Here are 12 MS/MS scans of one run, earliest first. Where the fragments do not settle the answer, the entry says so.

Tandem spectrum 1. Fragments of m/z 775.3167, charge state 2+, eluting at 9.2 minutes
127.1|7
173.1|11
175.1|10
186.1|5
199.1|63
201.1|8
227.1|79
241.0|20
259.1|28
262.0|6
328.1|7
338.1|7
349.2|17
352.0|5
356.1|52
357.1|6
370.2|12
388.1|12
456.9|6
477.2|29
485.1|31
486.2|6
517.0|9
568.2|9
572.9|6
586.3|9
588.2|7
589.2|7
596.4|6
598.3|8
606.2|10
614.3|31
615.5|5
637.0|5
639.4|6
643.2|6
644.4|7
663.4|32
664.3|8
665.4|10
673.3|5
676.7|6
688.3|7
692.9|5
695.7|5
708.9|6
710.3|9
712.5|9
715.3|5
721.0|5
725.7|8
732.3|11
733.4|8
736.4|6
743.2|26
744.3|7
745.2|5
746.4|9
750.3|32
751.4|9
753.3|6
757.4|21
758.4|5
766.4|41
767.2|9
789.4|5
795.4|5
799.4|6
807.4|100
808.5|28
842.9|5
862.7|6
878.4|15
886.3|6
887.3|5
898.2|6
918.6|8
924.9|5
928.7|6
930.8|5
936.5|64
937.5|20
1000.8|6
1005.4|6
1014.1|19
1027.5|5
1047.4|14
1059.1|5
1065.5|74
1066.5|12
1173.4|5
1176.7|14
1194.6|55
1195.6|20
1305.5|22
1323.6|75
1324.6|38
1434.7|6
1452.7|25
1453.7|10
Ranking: {"PEEEEEGSGEGASSR": 0.99}
Share of listed intensity explained: 71%
Fragment assignments: 175.1: y1, 199.1: a2, 227.1: b2, 328.1: a3, 338.1: b3-H2O, 349.2: y3, 356.1: b3, 357.1: b3+i, 477.2: y5, 485.1: b4, 486.2: b4+i, 586.3: a5, 588.2: y6-H2O, 596.4: b5-H2O, 606.2: y6, 614.3: b5, 615.5: b5+i, 663.4: y7, 664.3: y7+i, 715.3: a6, 732.3: y8-H2O, 743.2: b6, 744.3: b6+i, 750.3: y8, 751.4: y8+i, 766.4: p-H2O^2, 767.2: p-NH3^2, 789.4: y9-H2O, 807.4: y9, 808.5: y9+i, 887.3: b8, 936.5: y10, 937.5: y10+i, 1047.4: y11-H2O, 1065.5: y11, 1066.5: y11+i, 1194.6: y12, 1195.6: y12+i, 1305.5: y13-H2O, 1323.6: y13, 1324.6: y13+i, 1452.7: y14, 1453.7: y14+i

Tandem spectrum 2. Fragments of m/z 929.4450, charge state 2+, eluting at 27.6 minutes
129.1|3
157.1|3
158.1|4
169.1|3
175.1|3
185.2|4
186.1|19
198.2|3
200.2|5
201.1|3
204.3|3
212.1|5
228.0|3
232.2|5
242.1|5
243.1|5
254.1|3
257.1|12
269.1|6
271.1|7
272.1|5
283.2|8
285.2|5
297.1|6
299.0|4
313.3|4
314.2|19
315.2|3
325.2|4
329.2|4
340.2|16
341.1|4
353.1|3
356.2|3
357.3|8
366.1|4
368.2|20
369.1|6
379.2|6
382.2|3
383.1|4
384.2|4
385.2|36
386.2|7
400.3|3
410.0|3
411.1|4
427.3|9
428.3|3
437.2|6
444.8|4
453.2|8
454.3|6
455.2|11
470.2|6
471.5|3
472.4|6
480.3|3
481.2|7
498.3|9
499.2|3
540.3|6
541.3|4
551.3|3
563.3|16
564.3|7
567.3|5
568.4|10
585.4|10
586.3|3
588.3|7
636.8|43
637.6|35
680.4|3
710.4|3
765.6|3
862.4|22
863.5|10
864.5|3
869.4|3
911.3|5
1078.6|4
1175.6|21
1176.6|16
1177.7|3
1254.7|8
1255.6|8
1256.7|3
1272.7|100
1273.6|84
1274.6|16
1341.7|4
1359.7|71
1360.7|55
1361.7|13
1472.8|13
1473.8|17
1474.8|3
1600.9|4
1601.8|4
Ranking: {"NAAGAISPPSEPSDAITCR isolated at M+1": 0.99}
Share of listed intensity explained: 67%
Fragment assignments: 157.1: y1-H2O, 169.1: b2-NH3, 175.1: y1, 186.1: b2, 257.1: b3, 297.1: b4-NH3, 314.2: b4, 357.3: a5, 368.2: b5-NH3, 369.1: b5-NH3+i, 379.2: y3, 385.2: b5, 386.2: b5+i, 470.2: a6, 480.3: b6-H2O, 481.2: b6-NH3, 498.3: b6, 499.2: b6+i, 563.3: y5, 564.3: y5+i, 567.3: b7-H2O, 568.4: b7-NH3, 585.4: b7, 586.3: b7+i, 588.3: y11^2, 636.8: y12^2, 680.4: y13^2, 862.4: y8, 863.5: y8+i, 1078.6: y10, 1175.6: y11, 1176.6: y11+i, 1272.7: y12, 1273.6: y12+i, 1341.7: y13-H2O, 1359.7: y13, 1360.7: y13+i, 1472.8: y14, 1600.9: y16, 1601.8: y16+i

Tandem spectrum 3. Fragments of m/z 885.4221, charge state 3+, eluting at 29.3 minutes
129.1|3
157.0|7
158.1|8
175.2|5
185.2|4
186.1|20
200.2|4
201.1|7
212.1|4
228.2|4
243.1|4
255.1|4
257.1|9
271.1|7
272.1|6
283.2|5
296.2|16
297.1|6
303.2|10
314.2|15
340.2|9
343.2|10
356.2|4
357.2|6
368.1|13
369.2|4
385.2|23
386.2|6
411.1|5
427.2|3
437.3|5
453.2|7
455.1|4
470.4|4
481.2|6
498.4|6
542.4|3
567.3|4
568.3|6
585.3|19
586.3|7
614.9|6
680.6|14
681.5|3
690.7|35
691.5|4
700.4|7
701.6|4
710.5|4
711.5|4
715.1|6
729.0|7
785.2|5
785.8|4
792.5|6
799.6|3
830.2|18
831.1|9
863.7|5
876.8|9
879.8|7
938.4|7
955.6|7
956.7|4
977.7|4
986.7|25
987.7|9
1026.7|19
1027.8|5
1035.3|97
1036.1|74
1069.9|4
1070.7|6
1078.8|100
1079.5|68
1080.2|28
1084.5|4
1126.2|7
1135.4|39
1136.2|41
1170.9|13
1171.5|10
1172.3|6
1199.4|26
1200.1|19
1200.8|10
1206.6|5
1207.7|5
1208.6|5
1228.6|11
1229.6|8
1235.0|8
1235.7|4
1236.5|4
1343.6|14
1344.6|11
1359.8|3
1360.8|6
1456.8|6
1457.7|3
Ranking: {"NAAGAISPPSEPSDAITCRDDLEAPR isolated at M+1": 0.99}
Share of listed intensity explained: 46%
Fragment assignments: 175.2: y1, 186.1: b2, 255.1: y2-NH3, 257.1: b3, 296.2: b4-H2O, 314.2: b4, 343.2: y3, 357.2: a5, 368.1: b5-NH3, 369.2: b5-NH3+i, 385.2: b5, 386.2: b5+i, 481.2: b6-NH3, 498.4: b6, 585.3: y5 or b7, 680.6: y12^2, 690.7: y19^3, 700.4: y6, 701.6: y6+i, 830.2: y15^2, 986.7: y18^2, 1035.3: y19^2 or b21^2, 1078.8: y20^2, 1135.4: y21^2, 1170.9: y22^2, 1199.4: y23^2, 1235.0: y24^2, 1359.8: y12

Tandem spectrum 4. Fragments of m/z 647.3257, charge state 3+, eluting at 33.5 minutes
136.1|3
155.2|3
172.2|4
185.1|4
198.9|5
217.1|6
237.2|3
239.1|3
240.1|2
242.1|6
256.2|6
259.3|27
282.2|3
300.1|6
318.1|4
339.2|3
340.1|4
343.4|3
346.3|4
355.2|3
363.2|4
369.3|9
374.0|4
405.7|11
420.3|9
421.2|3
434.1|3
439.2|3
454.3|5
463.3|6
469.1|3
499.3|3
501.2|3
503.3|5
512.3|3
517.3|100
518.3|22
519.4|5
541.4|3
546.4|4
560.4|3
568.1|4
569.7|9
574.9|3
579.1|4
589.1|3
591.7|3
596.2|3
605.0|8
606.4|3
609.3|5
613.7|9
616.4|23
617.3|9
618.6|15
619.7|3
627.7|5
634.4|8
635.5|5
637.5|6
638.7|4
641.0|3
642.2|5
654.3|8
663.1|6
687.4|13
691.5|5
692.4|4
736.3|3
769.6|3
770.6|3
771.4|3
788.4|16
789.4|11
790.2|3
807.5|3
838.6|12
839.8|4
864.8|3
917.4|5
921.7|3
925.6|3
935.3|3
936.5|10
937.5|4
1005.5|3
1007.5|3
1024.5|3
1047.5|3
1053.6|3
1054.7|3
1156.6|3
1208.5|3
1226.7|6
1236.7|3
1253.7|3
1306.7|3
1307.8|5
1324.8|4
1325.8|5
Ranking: {"VRLPS(ph)VGFSETAVPGSTR": 0.95}
Share of listed intensity explained: 57%
Fragment assignments: 239.1: b2-NH3, 256.2: b2, 259.3: y5^2, 363.2: y3, 369.3: b3, 420.3: y4, 421.2: y4+i, 463.3: b9-H3PO4^2, 499.3: y5-H2O, 512.3: b9^2, 517.3: y5, 518.3: y5+i, 605.0: y12^2, 613.7: b12-H3PO4^2, 616.4: y6, 617.3: y6+i, 618.6: b11-H2O^2, 634.4: b6-H3PO4, 687.4: y7, 691.5: b7-H3PO4, 788.4: y8, 838.6: b8-H3PO4, 839.8: b8-H3PO4+i, 917.4: y9, 925.6: b9-H3PO4, 936.5: b8, 937.5: b8+i, 1005.5: b9-H2O, 1208.5: y12, 1226.7: b12-H3PO4, 1253.7: b11, 1306.7: b12-H2O, 1325.8: b13-H3PO4

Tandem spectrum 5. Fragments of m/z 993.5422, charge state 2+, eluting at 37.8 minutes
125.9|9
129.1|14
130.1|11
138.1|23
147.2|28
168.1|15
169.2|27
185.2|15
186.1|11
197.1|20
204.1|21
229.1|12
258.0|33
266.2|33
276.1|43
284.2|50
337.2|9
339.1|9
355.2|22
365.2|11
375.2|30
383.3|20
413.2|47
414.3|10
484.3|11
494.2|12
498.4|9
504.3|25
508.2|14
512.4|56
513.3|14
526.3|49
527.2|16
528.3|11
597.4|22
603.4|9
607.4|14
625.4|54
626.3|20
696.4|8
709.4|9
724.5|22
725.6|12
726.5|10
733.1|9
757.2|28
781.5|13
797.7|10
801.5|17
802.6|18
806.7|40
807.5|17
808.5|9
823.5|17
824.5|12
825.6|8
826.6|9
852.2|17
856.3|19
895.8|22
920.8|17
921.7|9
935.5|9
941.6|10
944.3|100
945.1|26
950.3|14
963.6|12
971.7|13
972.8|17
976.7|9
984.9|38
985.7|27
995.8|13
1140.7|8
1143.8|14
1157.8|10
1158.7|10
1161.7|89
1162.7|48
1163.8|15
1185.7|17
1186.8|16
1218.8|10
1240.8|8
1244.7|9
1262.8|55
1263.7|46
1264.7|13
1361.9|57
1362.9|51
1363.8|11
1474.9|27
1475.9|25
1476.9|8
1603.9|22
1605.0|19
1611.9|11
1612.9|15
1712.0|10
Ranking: {"VPSVEIVTPQLPTVEVEK, carrying a sodium ion in place of a proton (+21.982 Da) at an undetermined site": 0.90}
Fragment assignments: 129.1: y1-H2O, 147.2: y1, 169.2: a2, 197.1: b2, 266.2: b3-H2O, 276.1: y2, 284.2: b3, 355.2: a4, 365.2: b4-H2O, 375.2: y3, 383.3: b4, 484.3: a5, 512.4: b5, 513.3: b5+i, 526.3: y4, 527.2: y4+i, 597.4: a6, 607.4: b6-H2O or y5-H2O, 625.4: y5 or b6, 709.4: y6-NH3, 724.5: b7, 725.6: b7+i, 802.6: y14^2, 823.5: y7, 852.2: y15^2, 895.8: y16^2, 944.3: y17^2, 984.9: p-H2O^2, 1161.7: y10, 1162.7: y10+i, 1244.7: y11-H2O, 1262.8: y11, 1263.7: y11+i, 1361.9: y12 or b13, 1474.9: y13, 1475.9: y13+i, 1603.9: y14, 1605.0: y14+i, 1611.9: b15

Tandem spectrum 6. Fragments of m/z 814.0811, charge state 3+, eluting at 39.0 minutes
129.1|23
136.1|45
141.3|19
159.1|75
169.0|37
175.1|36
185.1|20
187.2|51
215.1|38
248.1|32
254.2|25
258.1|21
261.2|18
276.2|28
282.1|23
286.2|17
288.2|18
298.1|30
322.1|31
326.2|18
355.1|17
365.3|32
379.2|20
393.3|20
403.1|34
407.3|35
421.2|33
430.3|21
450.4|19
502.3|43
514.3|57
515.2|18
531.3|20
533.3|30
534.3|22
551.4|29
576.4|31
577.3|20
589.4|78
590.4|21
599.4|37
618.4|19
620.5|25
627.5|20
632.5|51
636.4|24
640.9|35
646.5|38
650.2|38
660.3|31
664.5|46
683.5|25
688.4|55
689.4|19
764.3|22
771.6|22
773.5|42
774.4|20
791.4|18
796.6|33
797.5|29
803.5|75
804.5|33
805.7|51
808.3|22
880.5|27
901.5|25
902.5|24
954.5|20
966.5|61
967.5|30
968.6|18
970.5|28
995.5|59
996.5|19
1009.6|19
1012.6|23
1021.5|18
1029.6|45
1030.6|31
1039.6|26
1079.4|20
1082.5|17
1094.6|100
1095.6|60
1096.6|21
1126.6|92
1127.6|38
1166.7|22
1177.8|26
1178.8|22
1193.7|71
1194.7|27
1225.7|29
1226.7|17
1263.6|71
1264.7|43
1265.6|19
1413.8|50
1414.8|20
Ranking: {"PAPLATLPSTLDPAEYDVSPETR": 0.99}
Share of listed intensity explained: 34%
Fragment assignments: 136.1: imm. Y, 169.0: b2, 175.1: y1, 276.2: y2, 379.2: b4, 450.4: b5, 502.3: y4, 533.3: b6-H2O, 551.4: b6, 589.4: y5, 590.4: y5+i, 632.5: y11^2, 646.5: b7-H2O, 664.5: b7 or b14-H2O^2, 688.4: y6, 689.4: y6+i, 803.5: y7, 804.5: y7+i, 808.3: p-H2O^3, 966.5: y8, 967.5: y8+i, 1009.6: b20-H2O^2, 1095.6: y9, 1096.6: y9+i, 1166.7: y10, 1177.8: b12, 1178.8: b12+i, 1263.6: y11, 1264.7: y11+i

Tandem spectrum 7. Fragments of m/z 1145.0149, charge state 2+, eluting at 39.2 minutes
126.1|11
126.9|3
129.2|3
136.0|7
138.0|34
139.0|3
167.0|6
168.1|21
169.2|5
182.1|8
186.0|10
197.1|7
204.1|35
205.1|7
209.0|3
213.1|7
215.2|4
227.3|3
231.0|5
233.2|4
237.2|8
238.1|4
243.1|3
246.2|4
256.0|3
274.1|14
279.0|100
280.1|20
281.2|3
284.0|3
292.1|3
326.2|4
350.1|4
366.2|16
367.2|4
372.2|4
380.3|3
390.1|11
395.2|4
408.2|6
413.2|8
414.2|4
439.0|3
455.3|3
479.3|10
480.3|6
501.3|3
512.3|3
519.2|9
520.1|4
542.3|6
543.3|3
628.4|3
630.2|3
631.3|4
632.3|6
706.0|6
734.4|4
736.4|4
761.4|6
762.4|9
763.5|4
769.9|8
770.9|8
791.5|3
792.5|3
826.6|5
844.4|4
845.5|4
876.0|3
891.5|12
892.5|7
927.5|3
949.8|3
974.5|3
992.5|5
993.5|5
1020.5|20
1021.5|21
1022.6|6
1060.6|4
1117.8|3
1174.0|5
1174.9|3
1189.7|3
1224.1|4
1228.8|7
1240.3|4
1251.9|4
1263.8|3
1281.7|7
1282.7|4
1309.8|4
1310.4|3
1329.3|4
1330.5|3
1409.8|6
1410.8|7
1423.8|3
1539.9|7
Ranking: {"VHIEPWEEPYEELETEPY": 0.99}
Share of listed intensity explained: 28%
Fragment assignments: 182.1: y1, 237.2: b2, 279.0: y2, 390.1: y3-H2O, 408.2: y3, 479.3: b4, 762.4: b6, 763.5: b6+i, 891.5: b7, 892.5: b7+i, 992.5: a8, 1020.5: b8

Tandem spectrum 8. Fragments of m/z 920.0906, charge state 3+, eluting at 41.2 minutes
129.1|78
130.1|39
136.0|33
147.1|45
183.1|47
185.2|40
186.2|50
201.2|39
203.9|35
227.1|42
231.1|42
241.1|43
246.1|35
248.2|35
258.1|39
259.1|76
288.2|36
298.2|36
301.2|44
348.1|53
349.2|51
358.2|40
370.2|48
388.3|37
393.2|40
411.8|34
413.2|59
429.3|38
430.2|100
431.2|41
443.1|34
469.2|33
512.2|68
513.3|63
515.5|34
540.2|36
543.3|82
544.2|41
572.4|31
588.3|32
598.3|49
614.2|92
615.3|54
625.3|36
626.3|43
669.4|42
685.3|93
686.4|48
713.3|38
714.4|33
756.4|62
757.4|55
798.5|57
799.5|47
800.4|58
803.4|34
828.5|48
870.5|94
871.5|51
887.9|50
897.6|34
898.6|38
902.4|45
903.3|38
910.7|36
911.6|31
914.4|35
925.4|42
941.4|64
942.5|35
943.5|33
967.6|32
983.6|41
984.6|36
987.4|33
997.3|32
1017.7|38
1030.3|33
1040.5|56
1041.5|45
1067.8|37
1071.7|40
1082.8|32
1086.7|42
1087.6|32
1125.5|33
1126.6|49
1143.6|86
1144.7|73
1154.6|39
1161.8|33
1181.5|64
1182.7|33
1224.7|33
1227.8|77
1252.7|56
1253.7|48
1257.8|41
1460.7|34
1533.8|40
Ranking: {"EEEVEALLAGQEDSNGCINYEAFVK isolated at M+1": 0.85, "EEEVEALLAGQEDSN(deam)GCINYEAFVK": 0.10}
A deamidated peptide is hard to tell from a heavier isotope of the unmodified one.
Share of listed intensity explained: 21%
Fragment assignments (first sequence): 136.0: imm. Y, 147.1: y1, 231.1: a2, 246.1: y2, 259.1: b2, 388.3: b3, 393.2: y3, 756.4: y6, 800.4: b7, 870.5: y7, 871.5: y7+i, 887.9: b17^2 or y16^2, 983.6: y8, 1071.7: y20^2, 1086.7: y9, 1087.6: y9+i, 1143.6: y10, 1144.7: y10+i, 1257.8: y11

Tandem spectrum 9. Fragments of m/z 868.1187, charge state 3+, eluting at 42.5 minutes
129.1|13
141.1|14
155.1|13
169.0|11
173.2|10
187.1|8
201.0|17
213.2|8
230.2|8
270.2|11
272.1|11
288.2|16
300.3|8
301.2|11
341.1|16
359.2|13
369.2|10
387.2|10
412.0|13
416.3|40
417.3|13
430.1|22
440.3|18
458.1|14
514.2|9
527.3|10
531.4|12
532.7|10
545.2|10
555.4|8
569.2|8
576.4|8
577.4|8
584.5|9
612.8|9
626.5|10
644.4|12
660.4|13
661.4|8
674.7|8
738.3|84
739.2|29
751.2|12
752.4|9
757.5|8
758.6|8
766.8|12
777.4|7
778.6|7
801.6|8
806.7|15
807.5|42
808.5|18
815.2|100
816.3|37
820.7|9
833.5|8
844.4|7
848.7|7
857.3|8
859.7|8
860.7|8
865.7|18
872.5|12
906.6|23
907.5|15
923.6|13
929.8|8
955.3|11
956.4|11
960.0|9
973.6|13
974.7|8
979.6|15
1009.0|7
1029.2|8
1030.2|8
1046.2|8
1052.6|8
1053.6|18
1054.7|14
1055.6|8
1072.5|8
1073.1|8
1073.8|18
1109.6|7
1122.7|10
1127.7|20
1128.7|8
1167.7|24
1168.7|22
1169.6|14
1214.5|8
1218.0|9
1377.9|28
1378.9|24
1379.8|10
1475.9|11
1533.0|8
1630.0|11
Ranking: {"APCSVSVLDTPGPPIN(deam)FVFEDIRK": 0.50, "APCSVSVLDTPGPPINFVFEDIRK isolated at M+1": 0.40}
A deamidated peptide is hard to tell from a heavier isotope of the unmodified one.
Fragment assignments (first sequence): 141.1: a2, 169.0: b2, 272.1: b3, 341.1: b4-H2O, 359.2: b4, 416.3: y3, 417.3: y3+i, 440.3: b5-H2O, 458.1: b5, 527.3: b6-H2O or y8^2, 531.4: y4, 545.2: b6, 555.4: b12-H2O^2, 612.8: b13^2, 644.4: b7, 660.4: y5, 738.3: y12^2, 757.5: b8, 807.5: y6, 808.5: y6+i, 815.2: y14^2, 872.5: b9, 906.6: y7, 907.5: y7+i, 923.6: y16^2, 973.6: b10, 974.7: b10+i, 1052.6: b11-H2O, 1053.6: y8, 1054.7: y8+i, 1073.1: y19^2, 1109.6: b12-H2O, 1122.7: y20^2, 1127.7: b12, 1128.7: b12+i, 1168.7: y9, 1169.6: y9+i, 1218.0: y22^2, 1475.9: y12, 1533.0: y13, 1630.0: y14

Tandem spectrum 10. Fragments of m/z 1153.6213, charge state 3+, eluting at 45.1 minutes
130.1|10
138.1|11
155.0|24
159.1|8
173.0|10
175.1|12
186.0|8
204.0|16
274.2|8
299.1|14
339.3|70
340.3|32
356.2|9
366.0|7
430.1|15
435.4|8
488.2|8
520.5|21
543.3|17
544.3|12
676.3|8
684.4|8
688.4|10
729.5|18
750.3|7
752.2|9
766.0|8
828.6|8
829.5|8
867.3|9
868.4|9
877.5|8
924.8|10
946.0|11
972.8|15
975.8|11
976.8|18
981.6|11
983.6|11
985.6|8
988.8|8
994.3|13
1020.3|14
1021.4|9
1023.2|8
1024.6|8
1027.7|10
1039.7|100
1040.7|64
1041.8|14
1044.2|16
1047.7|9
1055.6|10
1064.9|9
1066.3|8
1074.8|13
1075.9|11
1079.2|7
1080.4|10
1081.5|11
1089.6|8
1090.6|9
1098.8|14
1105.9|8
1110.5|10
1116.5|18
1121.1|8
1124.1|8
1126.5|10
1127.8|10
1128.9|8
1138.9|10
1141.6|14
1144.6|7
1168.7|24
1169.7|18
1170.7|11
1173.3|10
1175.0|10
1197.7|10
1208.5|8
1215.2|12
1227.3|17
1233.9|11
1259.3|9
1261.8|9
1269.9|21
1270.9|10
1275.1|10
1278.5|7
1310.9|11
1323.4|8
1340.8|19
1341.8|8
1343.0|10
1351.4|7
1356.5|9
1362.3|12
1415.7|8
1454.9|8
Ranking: {"AVQMLWVNLIMDTFASLALATEPPTETLLLR isolated at M+1": 0.90}
Share of listed intensity explained: 27%
Fragment assignments: 159.1: imm. W, 175.1: y1, 520.5: y9^2, 543.3: b5, 729.5: b6, 828.6: b7 or y7-NH3, 1039.7: y9, 1040.7: y9+i, 1055.6: b9, 1080.4: y20^2, 1168.7: y10 or b10, 1269.9: y11, 1270.9: y11+i, 1340.8: y12, 1341.8: y12+i

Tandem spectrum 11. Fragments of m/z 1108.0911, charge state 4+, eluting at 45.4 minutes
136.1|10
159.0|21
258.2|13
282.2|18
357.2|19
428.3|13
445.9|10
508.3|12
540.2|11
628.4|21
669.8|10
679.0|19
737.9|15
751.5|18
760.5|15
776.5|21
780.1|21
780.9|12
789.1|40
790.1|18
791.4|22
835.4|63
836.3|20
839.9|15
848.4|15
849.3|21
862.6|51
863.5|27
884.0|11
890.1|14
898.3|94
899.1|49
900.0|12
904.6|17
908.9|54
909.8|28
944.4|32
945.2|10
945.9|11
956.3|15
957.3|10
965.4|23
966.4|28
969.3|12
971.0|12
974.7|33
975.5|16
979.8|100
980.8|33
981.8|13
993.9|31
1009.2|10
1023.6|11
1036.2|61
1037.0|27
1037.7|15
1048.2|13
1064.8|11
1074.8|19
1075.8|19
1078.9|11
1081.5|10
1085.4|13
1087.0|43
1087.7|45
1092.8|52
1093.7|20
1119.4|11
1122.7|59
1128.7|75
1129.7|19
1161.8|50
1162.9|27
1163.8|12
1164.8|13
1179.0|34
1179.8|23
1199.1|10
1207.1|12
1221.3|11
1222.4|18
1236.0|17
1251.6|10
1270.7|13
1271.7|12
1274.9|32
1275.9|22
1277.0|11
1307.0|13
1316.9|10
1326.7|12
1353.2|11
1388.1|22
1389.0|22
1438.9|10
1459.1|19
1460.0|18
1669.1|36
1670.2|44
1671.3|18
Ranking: {"HSEWHVN(deam)TDYSYGFAYILAWVAFPLALLSGIIYVILRK isolated at M+2": 0.85, "HSEWHVNTDYSYGFAYILAWVAFPLALLSGIIYVILRK isolated at M+3": 0.05}
A deamidated peptide is hard to tell from a heavier isotope of the unmodified one.
Share of listed intensity explained: 42%
Fragment assignments (first sequence): 136.1: imm. Y, 159.0: imm. W, 540.2: b4, 628.4: y5, 776.5: b6, 835.4: y15^2, 898.3: b15^2, 904.6: y7, 908.9: y16^2, 944.4: y17^2, 979.8: b16^2, 993.9: y18^2, 1074.8: y9, 1087.0: y19^2, 1128.7: b19^2, 1161.8: y10, 1162.9: y10+i, 1179.0: y21^2, 1270.7: b10, 1271.7: b10+i, 1274.9: y11, 1275.9: y11+i, 1307.0: b22^2, 1316.9: y23^2, 1388.1: y12, 1389.0: y12+i, 1459.1: y13, 1460.0: y13+i, 1669.1: y15, 1670.2: y15+i

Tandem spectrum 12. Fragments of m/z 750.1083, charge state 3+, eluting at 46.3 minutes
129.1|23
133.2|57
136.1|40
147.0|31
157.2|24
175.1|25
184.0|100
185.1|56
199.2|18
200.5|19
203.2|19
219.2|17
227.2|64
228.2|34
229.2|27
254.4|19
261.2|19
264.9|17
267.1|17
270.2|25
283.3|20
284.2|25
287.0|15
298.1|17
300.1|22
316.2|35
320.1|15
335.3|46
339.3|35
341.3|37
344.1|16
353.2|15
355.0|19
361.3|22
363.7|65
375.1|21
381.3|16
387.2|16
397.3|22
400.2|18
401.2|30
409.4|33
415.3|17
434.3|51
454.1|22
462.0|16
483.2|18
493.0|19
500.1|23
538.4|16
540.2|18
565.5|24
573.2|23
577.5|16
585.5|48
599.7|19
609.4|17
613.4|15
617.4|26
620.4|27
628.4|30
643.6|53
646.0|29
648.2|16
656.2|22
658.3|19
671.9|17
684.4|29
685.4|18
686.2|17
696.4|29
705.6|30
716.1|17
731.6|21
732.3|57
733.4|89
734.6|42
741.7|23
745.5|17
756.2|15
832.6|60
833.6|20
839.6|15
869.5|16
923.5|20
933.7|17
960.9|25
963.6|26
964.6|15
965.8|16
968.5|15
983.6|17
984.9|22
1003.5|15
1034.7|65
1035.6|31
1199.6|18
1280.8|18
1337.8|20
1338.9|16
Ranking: {"ALMVVAVLLGFVAMVLSVVGMK isolated at M+1": 0.99}
Share of listed intensity explained: 29%
Fragment assignments: 129.1: y1-H2O, 147.0: y1, 157.2: a2, 261.2: y2-NH3, 316.2: b3, 335.3: y3, 397.3: b4-H2O, 415.3: b4, 434.3: y4, 585.5: b6, 620.4: y6, 684.4: b7, 733.4: y7, 734.6: y7+i, 832.6: y8, 833.6: y8+i, 963.6: y9, 964.6: y9+i, 1034.7: y10, 1035.6: y10+i, 1280.8: y12, 1337.8: y13, 1338.9: y13+i

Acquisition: The specimen is from Mus musculus. Experimental condition: strain: C57BL/6J; material: sciatic nerve myelin fraction (pooled nerves); extract: myelin isolated by sucrose gradient ultracentrifugation. The protease used was trypsin. Spectra were acquired by HCD fragmentation; the instrument was Orbitrap Fusion Lumos. MS2 resolution: low (0.5 m/z tolerance).